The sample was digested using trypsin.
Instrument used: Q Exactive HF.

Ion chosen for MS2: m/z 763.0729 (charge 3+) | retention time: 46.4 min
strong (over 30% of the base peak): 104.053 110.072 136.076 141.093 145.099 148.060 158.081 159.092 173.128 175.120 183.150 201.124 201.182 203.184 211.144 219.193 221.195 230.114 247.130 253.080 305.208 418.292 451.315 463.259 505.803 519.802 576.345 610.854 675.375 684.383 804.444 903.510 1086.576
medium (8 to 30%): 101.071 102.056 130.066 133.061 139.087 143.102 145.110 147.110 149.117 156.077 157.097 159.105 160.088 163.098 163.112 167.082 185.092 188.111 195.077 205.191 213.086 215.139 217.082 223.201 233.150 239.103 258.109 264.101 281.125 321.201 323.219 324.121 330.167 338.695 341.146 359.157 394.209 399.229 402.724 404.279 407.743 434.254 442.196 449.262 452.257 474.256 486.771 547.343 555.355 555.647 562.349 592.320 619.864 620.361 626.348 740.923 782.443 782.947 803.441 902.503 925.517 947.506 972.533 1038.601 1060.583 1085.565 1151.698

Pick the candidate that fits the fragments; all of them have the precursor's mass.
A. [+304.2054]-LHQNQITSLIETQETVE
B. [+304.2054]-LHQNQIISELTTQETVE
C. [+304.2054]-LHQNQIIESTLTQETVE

Select B ([+304.2054]-LHQNQIISELTTQETVE).

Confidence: firm, 99%
Fragment matches:
| m/z | ion |
|---|---|
| 101.071 | Q immonium |
| 102.056 | E immonium |
| 110.072 | H immonium |
| 148.060 | y1 |
| 247.130 | y2 |
| 330.167 | y3-18 |
| 341.146 | int. TQE-18 |
| 359.157 | int. TQE |
| 399.229 | b4(2+) |
| 418.292 | b1 |
| 463.259 | b5(2+) |
| 519.802 | b6(2+) |
| 555.355 | b2 |
| 576.345 | b7(2+) |
| 610.854 | b8-18(2+) |
| 619.864 | b8(2+) |
| 620.361 | b8(2+)+i |
| 675.375 | b9-18(2+) |
| 684.383 | b9(2+) |
| 740.923 | b10(2+) |
| 782.443 | b11-18(2+) |
| 782.947 | b11-17(2+) |
| 925.517 | b5 |
| 1038.601 | b6 |
| 1151.698 | b7 |